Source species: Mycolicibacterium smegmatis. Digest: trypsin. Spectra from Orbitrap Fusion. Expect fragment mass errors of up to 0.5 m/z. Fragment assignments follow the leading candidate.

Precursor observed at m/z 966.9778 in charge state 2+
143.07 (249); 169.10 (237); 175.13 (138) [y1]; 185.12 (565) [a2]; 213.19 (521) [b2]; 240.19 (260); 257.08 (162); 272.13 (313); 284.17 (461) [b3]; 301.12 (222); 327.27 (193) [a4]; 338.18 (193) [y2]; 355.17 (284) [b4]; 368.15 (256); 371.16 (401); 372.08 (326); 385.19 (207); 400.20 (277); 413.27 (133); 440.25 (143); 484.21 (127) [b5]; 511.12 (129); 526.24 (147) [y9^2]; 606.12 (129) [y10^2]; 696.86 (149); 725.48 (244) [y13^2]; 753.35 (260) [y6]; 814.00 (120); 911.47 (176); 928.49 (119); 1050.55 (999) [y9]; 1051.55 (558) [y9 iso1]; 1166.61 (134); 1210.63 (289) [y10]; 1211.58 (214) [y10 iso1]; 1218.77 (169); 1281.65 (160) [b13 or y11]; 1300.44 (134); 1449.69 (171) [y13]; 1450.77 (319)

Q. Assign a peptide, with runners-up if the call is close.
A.
  VIAAEPAAC[Carbamidomethyl]PSITQGEYR - 99%

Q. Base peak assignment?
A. m/z 1050.55 is identified as y9, representing the last 9 residues (PSITQGEYR), charge 1+.

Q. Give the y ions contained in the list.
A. y1, y2, y6, y9, y10 and y13.

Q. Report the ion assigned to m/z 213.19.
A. The peak at m/z 213.19 is assigned to b2, which represents the first 2 residues (VI), charge 1+.

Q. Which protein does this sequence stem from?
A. tryptophan synthase (MSMEI_3224, I7G1M3), residues 294 to 311.